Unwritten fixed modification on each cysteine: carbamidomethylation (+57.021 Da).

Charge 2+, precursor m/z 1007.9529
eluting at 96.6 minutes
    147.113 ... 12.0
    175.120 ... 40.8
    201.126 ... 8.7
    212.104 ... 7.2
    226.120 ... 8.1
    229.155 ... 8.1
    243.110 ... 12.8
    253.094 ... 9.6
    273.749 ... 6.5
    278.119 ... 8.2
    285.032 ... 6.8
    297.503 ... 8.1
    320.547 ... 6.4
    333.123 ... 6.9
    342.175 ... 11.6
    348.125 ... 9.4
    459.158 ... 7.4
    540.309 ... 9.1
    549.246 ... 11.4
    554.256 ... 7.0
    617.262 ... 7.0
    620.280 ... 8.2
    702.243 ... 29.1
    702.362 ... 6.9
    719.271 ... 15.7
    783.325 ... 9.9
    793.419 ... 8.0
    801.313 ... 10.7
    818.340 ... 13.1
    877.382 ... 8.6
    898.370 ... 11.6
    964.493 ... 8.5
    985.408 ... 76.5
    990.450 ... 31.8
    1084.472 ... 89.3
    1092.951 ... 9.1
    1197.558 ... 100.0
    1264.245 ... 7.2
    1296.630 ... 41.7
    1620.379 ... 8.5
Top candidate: TDMENQVIVSDYAQMDR 0.99
Theoretical neutral mass: 2013.8772 Da
Error: +7.0 ppm
Matched intensity: 68%
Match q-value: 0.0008
Neutral mass: 2013.891 Da
Stretches of unproven order: T1-M3, E4-Q6, D11-Y12, Q14-D16
Peak identities: 1197.558 (y10), 1084.472 (y9), 985.408 (y8), 1296.630 (y11), 175.120 (y1), 702.243 (b6-NH3), 719.271 (b6), 818.340 (b7), 243.110 (internal NQ), 898.370 (y7), 549.246 (y4), 801.313 (b7-NH3), 348.125 (b3), 620.280 (y5), 459.158 (b4-H2O)

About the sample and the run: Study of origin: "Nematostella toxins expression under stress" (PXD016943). Species of origin: Nematostella vectensis. The sample: material: whole polyps (3 females pooled); strain: North Carolina population; treatment: control (20 °C, normal conditions). Cleaved with trypsin. Precursors were fragmented using HCD; instrument: Q Exactive.